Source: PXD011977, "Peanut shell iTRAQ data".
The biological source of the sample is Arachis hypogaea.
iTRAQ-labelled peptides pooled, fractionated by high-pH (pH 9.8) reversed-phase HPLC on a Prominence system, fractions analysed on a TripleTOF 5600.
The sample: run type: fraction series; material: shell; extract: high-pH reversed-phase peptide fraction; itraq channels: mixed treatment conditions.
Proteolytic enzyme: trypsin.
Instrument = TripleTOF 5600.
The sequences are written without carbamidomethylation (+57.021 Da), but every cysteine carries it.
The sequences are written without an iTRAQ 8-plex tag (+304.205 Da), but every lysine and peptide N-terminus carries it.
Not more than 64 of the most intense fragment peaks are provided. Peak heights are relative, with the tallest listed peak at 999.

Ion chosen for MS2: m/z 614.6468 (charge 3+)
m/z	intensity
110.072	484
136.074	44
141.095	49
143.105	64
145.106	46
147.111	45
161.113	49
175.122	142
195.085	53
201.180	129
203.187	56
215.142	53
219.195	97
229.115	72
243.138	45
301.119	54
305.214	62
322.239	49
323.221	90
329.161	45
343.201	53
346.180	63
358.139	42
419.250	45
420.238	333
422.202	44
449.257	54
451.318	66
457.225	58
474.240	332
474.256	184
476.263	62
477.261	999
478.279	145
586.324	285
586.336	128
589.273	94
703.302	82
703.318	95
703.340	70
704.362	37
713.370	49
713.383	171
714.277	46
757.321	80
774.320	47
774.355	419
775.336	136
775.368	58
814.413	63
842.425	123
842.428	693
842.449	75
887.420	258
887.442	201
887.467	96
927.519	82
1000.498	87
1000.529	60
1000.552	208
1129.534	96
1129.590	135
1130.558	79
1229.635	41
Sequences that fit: {"N[Deamidated]GHVEIIANDQGNR": "high"}
Mods: deamidation on N1 | Molecular formula: C69[13C]7H124N25[15N]O27 | Monoisotopic mass: 1840.9334 Da | Mass error: -8.1 ppm | Matched intensity: 57% | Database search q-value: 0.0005 | Measured neutral mass: 1840.919 Da | Order not shown by the fragments: H3-V4, G12-N13
Marked peaks:
y1 175.122
y3 346.180
y4 474.240
y5 589.273
y6 703.318
y7 774.355
y8 887.442
y9 1000.529
b1 420.238
b2 477.261
b4 713.383
b5 842.428
y3-17 329.161
y4-17^2 229.115
y7-17 757.321
y13-17^2 703.340
a3 586.324
internal NDQ 358.139
immonium H 110.072
intact tag 305.214